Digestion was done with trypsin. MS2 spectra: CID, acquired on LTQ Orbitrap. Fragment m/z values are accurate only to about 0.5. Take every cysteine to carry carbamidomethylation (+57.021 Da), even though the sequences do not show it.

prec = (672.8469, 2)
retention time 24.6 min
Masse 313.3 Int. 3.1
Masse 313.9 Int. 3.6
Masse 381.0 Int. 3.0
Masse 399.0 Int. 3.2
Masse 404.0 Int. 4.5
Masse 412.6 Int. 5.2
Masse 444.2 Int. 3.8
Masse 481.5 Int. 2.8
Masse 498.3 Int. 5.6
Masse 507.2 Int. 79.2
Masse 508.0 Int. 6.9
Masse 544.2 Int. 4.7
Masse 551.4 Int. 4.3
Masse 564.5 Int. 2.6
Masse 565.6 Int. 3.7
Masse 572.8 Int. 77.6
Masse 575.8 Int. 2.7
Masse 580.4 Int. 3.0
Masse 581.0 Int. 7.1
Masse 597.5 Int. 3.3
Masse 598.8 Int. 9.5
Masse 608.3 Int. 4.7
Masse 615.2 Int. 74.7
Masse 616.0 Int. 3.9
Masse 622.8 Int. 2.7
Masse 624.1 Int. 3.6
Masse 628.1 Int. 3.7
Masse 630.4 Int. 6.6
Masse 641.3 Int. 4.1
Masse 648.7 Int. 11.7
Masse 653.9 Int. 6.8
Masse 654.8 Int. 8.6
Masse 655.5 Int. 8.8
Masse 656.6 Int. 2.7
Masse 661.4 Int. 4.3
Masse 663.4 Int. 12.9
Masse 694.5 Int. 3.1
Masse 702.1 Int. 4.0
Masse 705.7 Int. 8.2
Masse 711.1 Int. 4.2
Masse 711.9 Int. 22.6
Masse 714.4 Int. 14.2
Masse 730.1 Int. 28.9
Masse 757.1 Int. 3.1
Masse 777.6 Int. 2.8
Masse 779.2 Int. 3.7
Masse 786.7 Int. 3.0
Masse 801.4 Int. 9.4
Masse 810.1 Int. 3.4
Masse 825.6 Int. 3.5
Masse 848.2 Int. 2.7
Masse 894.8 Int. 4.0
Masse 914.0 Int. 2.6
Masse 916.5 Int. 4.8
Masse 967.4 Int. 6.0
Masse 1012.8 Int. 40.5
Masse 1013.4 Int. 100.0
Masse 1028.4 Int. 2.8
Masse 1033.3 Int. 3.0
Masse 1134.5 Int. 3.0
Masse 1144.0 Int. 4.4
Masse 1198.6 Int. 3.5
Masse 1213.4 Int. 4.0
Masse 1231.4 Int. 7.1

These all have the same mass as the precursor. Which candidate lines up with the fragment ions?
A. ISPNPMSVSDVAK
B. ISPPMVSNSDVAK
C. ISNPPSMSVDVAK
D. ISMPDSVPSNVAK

Answer: D
How many b and y ions match? 7 for A, 6 for B, 6 for C and 13 for D.

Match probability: 0.99
Peak labels: y10 (1013.4) | y10^2 (507.2) | y11^2 (572.8) | y6 (615.2) | b7 (730.1) | y7 (714.4) | precursor-H2O^2 (663.4) | y8 (801.4) | b5 (544.2) | y6+i (616.0) | b3-H2O (313.9) | b12 (1198.6) | b10 (1028.4)